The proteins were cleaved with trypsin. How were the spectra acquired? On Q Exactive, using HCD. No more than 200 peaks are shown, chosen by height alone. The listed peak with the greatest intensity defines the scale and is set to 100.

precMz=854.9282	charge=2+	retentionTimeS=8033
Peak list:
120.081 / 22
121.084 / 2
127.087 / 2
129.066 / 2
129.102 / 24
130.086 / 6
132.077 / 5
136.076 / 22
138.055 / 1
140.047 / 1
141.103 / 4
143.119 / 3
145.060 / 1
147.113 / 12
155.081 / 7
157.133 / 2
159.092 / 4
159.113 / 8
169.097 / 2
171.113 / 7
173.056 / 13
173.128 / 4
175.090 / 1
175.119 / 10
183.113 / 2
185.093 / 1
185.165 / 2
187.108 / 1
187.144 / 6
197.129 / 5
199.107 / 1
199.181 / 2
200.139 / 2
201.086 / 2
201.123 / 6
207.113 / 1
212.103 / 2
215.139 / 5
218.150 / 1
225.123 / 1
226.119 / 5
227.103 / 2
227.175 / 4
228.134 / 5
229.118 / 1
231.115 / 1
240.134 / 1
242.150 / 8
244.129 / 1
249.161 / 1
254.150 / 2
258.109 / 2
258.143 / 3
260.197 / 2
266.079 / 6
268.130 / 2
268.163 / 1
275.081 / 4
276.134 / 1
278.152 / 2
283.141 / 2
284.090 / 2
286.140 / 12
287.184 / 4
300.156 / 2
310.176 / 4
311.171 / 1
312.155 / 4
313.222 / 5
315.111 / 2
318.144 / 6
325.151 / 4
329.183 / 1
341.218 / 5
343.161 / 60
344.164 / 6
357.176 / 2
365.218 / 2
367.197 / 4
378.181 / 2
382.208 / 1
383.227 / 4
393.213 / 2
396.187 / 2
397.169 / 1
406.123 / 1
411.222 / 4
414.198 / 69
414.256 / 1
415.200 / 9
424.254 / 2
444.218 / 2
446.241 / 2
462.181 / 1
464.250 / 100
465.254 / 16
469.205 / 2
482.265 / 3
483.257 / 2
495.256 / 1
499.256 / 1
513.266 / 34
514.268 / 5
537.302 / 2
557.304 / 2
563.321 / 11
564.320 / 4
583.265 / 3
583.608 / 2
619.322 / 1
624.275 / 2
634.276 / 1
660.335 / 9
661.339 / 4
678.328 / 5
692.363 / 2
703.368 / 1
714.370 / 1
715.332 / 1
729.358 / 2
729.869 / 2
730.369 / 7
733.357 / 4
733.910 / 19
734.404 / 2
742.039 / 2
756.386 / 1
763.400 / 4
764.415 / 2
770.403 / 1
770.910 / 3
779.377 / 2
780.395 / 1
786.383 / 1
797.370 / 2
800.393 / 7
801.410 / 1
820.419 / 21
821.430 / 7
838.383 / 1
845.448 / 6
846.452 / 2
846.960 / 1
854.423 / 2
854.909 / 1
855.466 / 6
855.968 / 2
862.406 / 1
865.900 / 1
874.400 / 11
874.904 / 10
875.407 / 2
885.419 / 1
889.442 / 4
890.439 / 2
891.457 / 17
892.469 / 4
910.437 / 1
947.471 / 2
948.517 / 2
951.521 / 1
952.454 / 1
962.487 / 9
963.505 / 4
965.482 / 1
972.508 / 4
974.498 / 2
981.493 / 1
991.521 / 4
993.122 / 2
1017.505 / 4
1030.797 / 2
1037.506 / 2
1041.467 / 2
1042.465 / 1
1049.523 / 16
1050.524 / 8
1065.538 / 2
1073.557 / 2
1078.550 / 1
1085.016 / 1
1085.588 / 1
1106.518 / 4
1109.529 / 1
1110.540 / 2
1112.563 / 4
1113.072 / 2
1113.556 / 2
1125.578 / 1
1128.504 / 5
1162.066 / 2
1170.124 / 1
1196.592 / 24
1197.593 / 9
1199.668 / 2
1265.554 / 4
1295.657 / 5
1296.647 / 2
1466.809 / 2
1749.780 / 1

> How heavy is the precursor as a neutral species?
It is 1707.842 Da, since (m/z − 1.00728) × 2 gives that value.

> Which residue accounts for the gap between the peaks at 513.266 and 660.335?
A gap of 147.069 fits phenylalanine (F), residue mass 147.068.

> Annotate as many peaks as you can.
147.113 -> y1+, 310.176 -> y2+, 367.197 -> y3+, 464.250 -> y4+, 563.321 -> y5+, 692.363 -> y6+, 763.400 -> y7+, 820.419 -> y8+, 891.457 -> y9+, 962.487 -> y10+, 1049.523 -> y11+, 1196.592 -> y12+, 1295.657 -> y13+, 173.056 -> b1+, 286.140 -> b2+, 343.161 -> b3+, 414.198 -> b4+, 513.266 -> b5+, 660.335 -> b6+, 889.442 -> b9+, 1017.505 -> b11+, 129.102 -> y1-H2O+, 130.086 -> y1-NH3+, 446.241 -> y4-H2O+, 268.130 -> b2-H2O+, 325.151 -> b3-H2O+, 396.187 -> b4-H2O+, 495.256 -> b5-H2O+, 729.358 -> b7-H2O+, 800.393 -> b8-H2O+, 145.060 -> a1+, 258.143 -> a2+, 127.087 -> int. PG-CO, 129.066 -> int. GA, 143.119 -> int. LG-CO, 155.081 -> int. PG, 171.113 -> int. LG, 197.129 -> int. VP, 201.086 -> int. AE, 201.123 -> int. EV-CO, 228.134 -> int. GAV, 229.118 -> int. EV, 242.150 -> int. LGA, 254.150 -> int. VPG, 258.109 -> int. GAE, 300.156 -> int. AEV, 318.144 -> int. PGY, 341.218 -> int. LGAV, 357.176 -> int. GAEV, 120.081 -> immonium F, 136.076 -> immonium Y, 121.084 -> immonium F 13C, 344.164 -> b3+ 13C, 415.200 -> b4+ 13C, 465.254 -> y4+ 13C, 514.268 -> b5+ 13C, 564.320 -> y5+ 13C, 661.339 -> b6+ 13C, 821.430 -> y8+ 13C, 890.439 -> b9+ 13C, 892.469 -> y9+ 13C, 1050.524 -> y11+ 13C, 1197.593 -> y12+ 13C

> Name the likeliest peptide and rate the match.
[+43.0058]-ELGAVFSAAGAEVPGYK, probability 90%

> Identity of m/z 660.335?
The peak at m/z 660.335 comes from b6+, that is, the first 6 residues (ELGAVF), charge 1+.

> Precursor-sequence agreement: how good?
By calculation the m/z is 854.9307, which means an error of -2.9 ppm.

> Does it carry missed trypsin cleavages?
Zero.

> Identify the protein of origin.
Uncharacterized protein (NEMVEDRAFT_v1g167354, A7S7E1), residues 38 to 54.